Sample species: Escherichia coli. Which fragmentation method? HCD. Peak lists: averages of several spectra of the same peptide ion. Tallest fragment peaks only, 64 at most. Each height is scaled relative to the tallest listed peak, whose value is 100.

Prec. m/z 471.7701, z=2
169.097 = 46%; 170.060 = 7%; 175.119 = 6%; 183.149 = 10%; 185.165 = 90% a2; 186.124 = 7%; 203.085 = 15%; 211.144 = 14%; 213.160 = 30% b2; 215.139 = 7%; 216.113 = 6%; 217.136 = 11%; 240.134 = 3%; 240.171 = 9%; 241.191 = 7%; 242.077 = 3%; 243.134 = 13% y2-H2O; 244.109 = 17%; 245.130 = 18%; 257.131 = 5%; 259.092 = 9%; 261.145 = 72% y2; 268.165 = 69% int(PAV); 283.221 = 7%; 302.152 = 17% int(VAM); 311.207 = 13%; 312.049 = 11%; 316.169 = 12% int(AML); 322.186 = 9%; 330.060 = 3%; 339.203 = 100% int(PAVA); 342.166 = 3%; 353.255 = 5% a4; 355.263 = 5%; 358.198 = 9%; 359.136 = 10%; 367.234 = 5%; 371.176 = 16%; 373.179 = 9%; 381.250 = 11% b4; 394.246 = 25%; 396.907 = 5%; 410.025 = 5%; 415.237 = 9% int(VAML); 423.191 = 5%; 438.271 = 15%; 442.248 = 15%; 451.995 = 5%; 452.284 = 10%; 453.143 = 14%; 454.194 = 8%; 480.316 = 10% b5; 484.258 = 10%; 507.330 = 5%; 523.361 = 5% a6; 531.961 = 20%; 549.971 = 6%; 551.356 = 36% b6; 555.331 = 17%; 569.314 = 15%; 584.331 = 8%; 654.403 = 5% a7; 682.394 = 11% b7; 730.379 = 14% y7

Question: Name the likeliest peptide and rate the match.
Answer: VLPAVAMLE
Chance of being right: 99%
Other contenders: -